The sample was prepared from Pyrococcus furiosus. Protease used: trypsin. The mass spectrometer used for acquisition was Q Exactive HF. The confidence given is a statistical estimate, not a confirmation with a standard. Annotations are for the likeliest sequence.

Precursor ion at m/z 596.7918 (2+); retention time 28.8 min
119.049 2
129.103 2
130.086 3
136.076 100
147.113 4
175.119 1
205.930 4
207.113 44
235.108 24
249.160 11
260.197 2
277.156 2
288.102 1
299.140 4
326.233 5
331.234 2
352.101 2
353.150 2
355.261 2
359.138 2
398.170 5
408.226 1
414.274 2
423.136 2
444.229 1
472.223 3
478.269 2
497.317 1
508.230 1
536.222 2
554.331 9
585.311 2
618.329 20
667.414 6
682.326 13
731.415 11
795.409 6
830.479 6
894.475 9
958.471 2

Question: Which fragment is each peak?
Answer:
- 147.113: y1+
- 260.197: y2+
- 331.234: y3+
- 478.269: y4+
- 682.326: y6+
- 795.409: y7+
- 958.471: y8+
- 235.108: b2+
- 398.170: b3+
- 129.103: y1-H2O+
- 130.086: y1-NH3+
- 414.274: y4-CH4SO+
- 618.329: y6-CH4SO+
- 731.415: y7-CH4SO+
- 894.475: y8-CH4SO+
- 207.113: a2+
- 249.160: internal-YL-CO
- 277.156: internal-YL
- 352.101: internal-GM(+15.99)M(+15.99)
- 423.136: internal-GM(+15.99)M(+15.99)A
- 136.076: imm. Y

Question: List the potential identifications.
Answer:
#1 AYYLGM(+15.99)M(+15.99)ALK, secure, 99%

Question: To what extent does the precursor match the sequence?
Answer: The calculated m/z equals 596.7907; accordingly, the error equals +1.9 ppm.

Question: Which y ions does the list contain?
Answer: y1, y2, y3, y4, y6, y7 and y8.